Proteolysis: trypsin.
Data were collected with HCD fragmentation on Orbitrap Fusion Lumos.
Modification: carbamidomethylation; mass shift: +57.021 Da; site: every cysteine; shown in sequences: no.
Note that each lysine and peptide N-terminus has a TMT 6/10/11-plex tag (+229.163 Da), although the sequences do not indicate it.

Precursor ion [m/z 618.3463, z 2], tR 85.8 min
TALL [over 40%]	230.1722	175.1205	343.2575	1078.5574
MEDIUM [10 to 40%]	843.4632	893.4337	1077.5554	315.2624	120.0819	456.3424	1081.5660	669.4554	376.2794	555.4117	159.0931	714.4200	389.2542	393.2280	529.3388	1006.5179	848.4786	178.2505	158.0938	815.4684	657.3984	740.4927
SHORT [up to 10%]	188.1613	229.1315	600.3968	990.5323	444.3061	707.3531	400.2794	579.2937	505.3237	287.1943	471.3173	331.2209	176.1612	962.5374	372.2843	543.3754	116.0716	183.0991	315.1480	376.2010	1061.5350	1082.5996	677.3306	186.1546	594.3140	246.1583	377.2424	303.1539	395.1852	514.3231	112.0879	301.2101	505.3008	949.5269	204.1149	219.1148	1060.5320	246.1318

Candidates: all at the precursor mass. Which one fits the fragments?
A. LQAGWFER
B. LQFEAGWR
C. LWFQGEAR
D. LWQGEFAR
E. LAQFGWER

D, sequence LWQGEFAR.

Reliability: confident, 99%
Annotation:
112.0879	R-17 immonium
120.0819	F immonium
158.0938	y1-17
159.0931	W immonium
175.1205	y1
229.1315	y2-17
230.1722	cleaved tag
246.1583	y2
315.2624	a1
343.2575	b1
376.2010	y3-17
393.2280	y3
529.3388	b2
579.2937	y5
657.3984	b3
707.3531	y6
714.4200	b4
815.4684	a5
843.4632	b5
893.4337	y7
962.5374	a6
990.5323	b6